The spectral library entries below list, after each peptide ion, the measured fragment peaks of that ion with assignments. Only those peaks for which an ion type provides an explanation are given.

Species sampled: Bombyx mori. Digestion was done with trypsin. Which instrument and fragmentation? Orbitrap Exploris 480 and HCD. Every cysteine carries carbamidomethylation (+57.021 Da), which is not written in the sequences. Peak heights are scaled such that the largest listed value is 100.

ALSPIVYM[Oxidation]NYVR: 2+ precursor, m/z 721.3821
157.0985	21	internal-SP-CO
157.1346	74	a2
167.0828	5	internal-SP-H2O
175.1203	24	y1
183.1504	100	internal-PI-CO
185.0942	30	internal-SP
185.1295	69	b2
201.1245	7	internal-LS
211.1455	65	internal-PI
213.1624	6	internal-IV
244.1672	3	a3
254.1505	5	b3-H2O
272.1619	19	b3
274.1894	7	y2
280.1673	20	internal-LSP-H2O
298.1781	31	internal-LSP
310.2145	21	internal-PIV
351.2043	3	b4-H2O
369.2134	3	b4
397.2482	9	internal-SPIV
437.2534	5	y3
482.3011	3	b5
534.2742	3	y4-NH3
551.2981	17	y4
553.8075	4	y9-CH4SO(2+)
585.8064	16	y9(2+)
620.3202	3	y10-H2O(2+)
634.3355	14	y5-CH4SO
698.3336	20	y5
797.3990	62	y6-CH4SO
861.3988	77	y6
896.4686	68	y7-CH4SO
960.4673	92	y7
1009.5538	20	y8-CH4SO
1073.5525	24	y8
1106.6073	44	y9-CH4SO
1170.6044	25	y9
1193.6416	17	y10-CH4SO
1257.6372	12	y10
Confidence: near certain, 99%